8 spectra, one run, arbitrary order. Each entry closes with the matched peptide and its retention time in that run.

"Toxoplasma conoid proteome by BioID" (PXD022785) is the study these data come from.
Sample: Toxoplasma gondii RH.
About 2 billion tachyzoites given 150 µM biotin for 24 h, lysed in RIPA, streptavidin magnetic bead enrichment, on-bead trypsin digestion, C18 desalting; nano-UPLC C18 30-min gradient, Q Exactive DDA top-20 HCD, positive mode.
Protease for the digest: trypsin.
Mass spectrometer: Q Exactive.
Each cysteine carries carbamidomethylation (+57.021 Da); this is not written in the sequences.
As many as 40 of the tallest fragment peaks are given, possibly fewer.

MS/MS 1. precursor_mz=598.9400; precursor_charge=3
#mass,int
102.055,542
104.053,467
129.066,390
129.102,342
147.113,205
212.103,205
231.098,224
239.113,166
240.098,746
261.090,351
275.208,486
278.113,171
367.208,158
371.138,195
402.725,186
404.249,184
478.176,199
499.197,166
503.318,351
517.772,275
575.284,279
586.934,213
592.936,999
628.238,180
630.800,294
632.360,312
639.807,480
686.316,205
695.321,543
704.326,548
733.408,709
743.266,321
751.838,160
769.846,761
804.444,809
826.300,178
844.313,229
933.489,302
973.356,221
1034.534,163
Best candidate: QQMEEDTEATEVEKK (confidence 99%)
Annotation:
147.11 → y1 +K
275.21 → y2 +K
404.25 → y3 +E
503.32 → y4 +V
632.36 → y5 +E
733.41 → y6 +T
367.21 → y6 2+
804.44 → y7 +A
402.73 → y7 2+
933.49 → y8 +E
1034.53 → y9 +T
517.77 → y9 2+
575.28 → y10 2+ +D
639.81 → y11 2+ +E
704.33 → y12 2+ +E
769.85 → y13 2+ +M
129.10 → y1-H2O
630.80 → y11-H2O 2+
695.32 → y12-H2O 2+
239.11 → b2-H2O
240.10 → b2-NH3
371.14 → b3-NH3
499.20 → b4-H2O
628.24 → b5-H2O
743.27 → b6-H2O
844.31 → b7-H2O
973.36 → b8-H2O
592.94 → prec-H2O 3+
231.10 → TE internal
261.09 → ME internal
102.06 → E immonium
104.05 → M immonium
Elution time: 22.2 minutes

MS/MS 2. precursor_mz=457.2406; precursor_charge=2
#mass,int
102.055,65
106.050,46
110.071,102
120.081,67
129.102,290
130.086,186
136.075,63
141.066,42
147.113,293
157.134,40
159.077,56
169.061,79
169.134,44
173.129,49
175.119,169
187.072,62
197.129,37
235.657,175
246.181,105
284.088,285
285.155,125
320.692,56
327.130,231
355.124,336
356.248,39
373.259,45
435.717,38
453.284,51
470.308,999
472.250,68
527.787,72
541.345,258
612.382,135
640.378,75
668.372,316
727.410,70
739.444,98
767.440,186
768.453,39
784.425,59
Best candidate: EGDAAPVVR (confidence 99%)
Annotation:
175.12 → y1 +R
373.26 → y3 +VV
470.31 → y4 +P
235.66 → y4 2+
541.35 → y5 +A
612.38 → y6 +A
727.41 → y7 +D
784.43 → y8 +G
187.07 → b2 +EG
453.28 → y4-NH3
169.06 → b2-H2O
284.09 → b3-H2O
355.12 → b4-H2O
102.06 → a1
159.08 → a2
169.13 → PV-CO internal
197.13 → PV internal
Elution time: 22.3 minutes

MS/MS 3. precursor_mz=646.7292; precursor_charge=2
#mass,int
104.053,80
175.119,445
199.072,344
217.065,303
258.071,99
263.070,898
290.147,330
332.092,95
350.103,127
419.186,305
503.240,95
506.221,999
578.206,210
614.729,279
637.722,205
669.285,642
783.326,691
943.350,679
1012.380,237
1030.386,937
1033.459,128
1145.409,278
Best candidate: M[Oxidation]DSCNYSEDR (confidence 99%)
Annotation:
175.12 → y1 +R
290.15 → y2 +D
419.19 → y3 +E
506.22 → y4 +S
669.29 → y5 +Y
783.33 → y6 +N
943.35 → y7 +C
1030.39 → y8 +S
1145.41 → y9 +D
263.07 → b2 +M[Oxidation]D
350.10 → b3 +S
1012.38 → y8-H2O
199.07 → b2-CH4SO
332.09 → b3-H2O
614.73 → prec-CH4SO 2+
637.72 → prec-H2O 2+
104.05 → M immonium
Elution time: 20.5 minutes

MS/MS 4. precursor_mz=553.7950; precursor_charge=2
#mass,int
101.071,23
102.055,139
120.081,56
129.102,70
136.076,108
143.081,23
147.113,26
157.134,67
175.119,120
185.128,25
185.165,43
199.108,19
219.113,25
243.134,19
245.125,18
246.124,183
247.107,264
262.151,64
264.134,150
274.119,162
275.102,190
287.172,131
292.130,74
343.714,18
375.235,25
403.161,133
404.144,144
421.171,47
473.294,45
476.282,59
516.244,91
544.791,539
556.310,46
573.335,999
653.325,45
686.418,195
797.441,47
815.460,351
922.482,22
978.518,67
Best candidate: QYELPTISR (confidence 99%)
Annotation:
175.12 → y1 +R
262.15 → y2 +S
375.24 → y3 +I
476.28 → y4 +T
573.34 → y5 +P
287.17 → y5 2+
686.42 → y6 +L
343.71 → y6 2+
815.46 → y7 +E
978.52 → y8 +Y
292.13 → b2 +QY
421.17 → b3 +E
245.13 → y2-NH3
556.31 → y5-NH3
274.12 → b2-H2O
275.10 → b2-NH3
403.16 → b3-H2O
404.14 → b3-NH3
516.24 → b4-H2O
101.07 → a1
264.13 → a2
544.79 → prec-H2O 2+
199.11 → PT internal
243.13 → EL internal
102.06 → E immonium
136.08 → Y immonium
Elution time: 31.3 minutes

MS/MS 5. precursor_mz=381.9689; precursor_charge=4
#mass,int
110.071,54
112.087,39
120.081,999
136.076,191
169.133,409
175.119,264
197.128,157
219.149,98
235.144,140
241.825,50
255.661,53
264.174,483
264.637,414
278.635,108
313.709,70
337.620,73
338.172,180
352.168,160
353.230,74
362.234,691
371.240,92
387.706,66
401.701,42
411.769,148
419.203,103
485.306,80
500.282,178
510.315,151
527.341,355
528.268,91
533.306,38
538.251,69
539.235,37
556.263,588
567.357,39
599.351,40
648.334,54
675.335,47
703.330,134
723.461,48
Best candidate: FRDHFVPVPVRR (confidence 99%)
Annotation:
175.12 → y1 +R
527.34 → y4 +PVR
264.17 → y4 2+
313.71 → y5 2+ +V
723.46 → y6 +P
362.23 → y6 2+
241.83 → y6 3+
411.77 → y7 2+ +V
485.31 → y8 2+ +F
419.20 → b3 +FRD
556.26 → b4 +H
278.64 → b4 2+
703.33 → b5 +F
352.17 → b5 2+
401.70 → b6 2+ +V
510.32 → y4-NH3
255.66 → y4-NH3 2+
538.25 → b4-H2O
539.24 → b4-NH3
528.27 → a4
675.34 → a5
169.13 → VP-CO internal
197.13 → VP internal
353.23 → PVR internal
110.07 → H immonium
112.09 → R-NH3 immonium
120.08 → F immonium
Elution time: 24.0 minutes

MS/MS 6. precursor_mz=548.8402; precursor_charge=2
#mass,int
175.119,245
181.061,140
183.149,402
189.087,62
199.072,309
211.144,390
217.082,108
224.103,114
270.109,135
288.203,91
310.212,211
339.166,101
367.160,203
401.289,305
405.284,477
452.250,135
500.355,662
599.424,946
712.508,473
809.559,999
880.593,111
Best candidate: ESAPLVVLLR (confidence 99%)
Annotation:
175.12 → y1 +R
288.20 → y2 +L
401.29 → y3 +L
500.36 → y4 +V
599.42 → y5 +V
712.51 → y6 +L
809.56 → y7 +P
405.28 → y7 2+
880.59 → y8 +A
217.08 → b2 +ES
199.07 → b2-H2O
270.11 → b3-H2O
367.16 → b4-H2O
189.09 → a2
183.15 → PL-CO internal
211.14 → PL internal
310.21 → PLV internal
Elution time: 37.1 minutes

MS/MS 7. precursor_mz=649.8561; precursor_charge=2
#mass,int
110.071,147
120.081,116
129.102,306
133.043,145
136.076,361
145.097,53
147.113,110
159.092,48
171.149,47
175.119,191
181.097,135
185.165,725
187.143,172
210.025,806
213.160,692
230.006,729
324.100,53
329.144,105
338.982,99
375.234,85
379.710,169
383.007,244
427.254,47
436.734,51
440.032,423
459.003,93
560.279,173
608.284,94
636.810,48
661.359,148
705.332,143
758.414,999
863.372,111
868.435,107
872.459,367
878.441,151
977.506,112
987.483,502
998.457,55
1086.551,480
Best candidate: LVVDNPTGQSLR (confidence 99%)
Annotation:
175.12 → y1 +R
375.23 → y3 +SL
661.36 → y6 +TGQ
758.41 → y7 +P
379.71 → y7 2+
872.46 → y8 +N
436.73 → y8 2+
987.48 → y9 +D
1086.55 → y10 +V
213.16 → b2 +LV
427.25 → b4 +VD
185.17 → a2
329.14 → VDN internal
Elution time: 28.4 minutes

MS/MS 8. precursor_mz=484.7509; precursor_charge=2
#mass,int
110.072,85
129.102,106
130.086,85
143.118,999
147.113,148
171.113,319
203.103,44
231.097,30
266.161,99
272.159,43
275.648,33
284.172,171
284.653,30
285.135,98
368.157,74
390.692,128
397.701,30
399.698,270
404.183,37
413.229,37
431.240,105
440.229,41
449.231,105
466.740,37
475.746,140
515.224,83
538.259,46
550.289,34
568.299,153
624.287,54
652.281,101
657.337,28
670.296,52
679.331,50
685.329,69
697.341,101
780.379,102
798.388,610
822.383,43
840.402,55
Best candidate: AVTEHFHK (confidence 99%)
Annotation:
147.11 → y1 +K
284.17 → y2 +H
431.24 → y3 +F
568.30 → y4 +H
284.65 → y4 2+
697.34 → y5 +E
798.39 → y6 +T
399.70 → y6 2+
449.23 → y7 2+ +V
171.11 → b2 +AV
272.16 → b3 +T
538.26 → b5 +EH
685.33 → b6 +F
822.38 → b7 +H
129.10 → y1-H2O
130.09 → y1-NH3
266.16 → y2-H2O
413.23 → y3-H2O
550.29 → y4-H2O
679.33 → y5-H2O
780.38 → y6-H2O
390.69 → y6-H2O 2+
440.23 → y7-H2O 2+
143.12 → a2
657.34 → a6
475.75 → prec-H2O 2+
203.10 → TE-CO internal
231.10 → TE internal
285.14 → HF internal
368.16 → TEH internal
515.22 → TEHF internal
110.07 → H immonium
Elution time: 18.2 minutes